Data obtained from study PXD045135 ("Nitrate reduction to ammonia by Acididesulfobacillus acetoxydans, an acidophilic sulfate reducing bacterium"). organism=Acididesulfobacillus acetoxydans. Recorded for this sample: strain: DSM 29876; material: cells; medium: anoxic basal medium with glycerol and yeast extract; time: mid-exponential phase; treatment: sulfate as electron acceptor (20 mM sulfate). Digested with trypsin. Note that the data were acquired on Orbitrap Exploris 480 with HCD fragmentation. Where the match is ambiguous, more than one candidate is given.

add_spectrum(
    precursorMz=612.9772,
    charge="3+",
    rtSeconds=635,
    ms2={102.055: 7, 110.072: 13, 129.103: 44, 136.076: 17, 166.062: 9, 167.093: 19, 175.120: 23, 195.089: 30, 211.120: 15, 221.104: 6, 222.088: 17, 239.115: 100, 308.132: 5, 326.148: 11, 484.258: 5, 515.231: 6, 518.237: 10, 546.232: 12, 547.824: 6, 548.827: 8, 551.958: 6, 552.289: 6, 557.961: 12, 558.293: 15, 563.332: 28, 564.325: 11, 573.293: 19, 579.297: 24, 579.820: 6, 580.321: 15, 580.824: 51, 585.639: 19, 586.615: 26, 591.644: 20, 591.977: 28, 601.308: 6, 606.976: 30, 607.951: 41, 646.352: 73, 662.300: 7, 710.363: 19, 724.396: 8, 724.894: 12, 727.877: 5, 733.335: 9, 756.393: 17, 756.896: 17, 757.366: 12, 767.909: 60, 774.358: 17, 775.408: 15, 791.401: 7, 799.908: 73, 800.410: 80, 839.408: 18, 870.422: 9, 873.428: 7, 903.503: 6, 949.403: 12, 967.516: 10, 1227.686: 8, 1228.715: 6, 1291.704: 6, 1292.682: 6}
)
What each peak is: [(175.12, "y1 +R"), (563.33, "y4 +PYK"), (710.36, "y5 +M[+15.9949]"), (839.41, "y6 +E"), (967.52, "y7 +K"), (484.26, "y7 2+"), (1291.70, "y11"), (646.35, "y11 2+"), (727.88, "y12 2+ +Y"), (756.39, "y13 2+ +G"), (799.91, "y14 2+ +S"), (579.30, "y15 3+ +H"), (239.12, "b2 +TH"), (326.15, "b3 +S"), (546.23, "b5 +GY"), (870.42, "b9"), (1227.69, "y11-CH4SO"), (724.40, "y13-CH4SO 2+"), (767.91, "y14-CH4SO 2+"), (791.40, "y14-NH3 2+"), (221.10, "b2-H2O"), (308.13, "b3-H2O"), (211.12, "a2"), (518.24, "a5"), (591.64, "precursor-CH4SO 3+"), (606.98, "precursor-H2O 3+"), (102.06, "imm E"), (110.07, "imm H"), (136.08, "imm Y"), (591.98, "precursor-CH4SO 3+ isotope"), (724.89, "y13-CH4SO 2+ isotope"), (756.90, "y13 2+ isotope"), (800.41, "y14 2+ isotope")]
Proposed peptide: THSGYPGGLKEM[+15.9949]PYKR [0.99]
Elemental formula: C81H125N23O24S; Mass error: +5.9 ppm; Bonds covered: 10 of 15; Source protein: Large ribosomal subunit protein uL13 (rplM, A0A8S0XVB5); Location: 76-91; Measured neutral mass: 1835.910 Da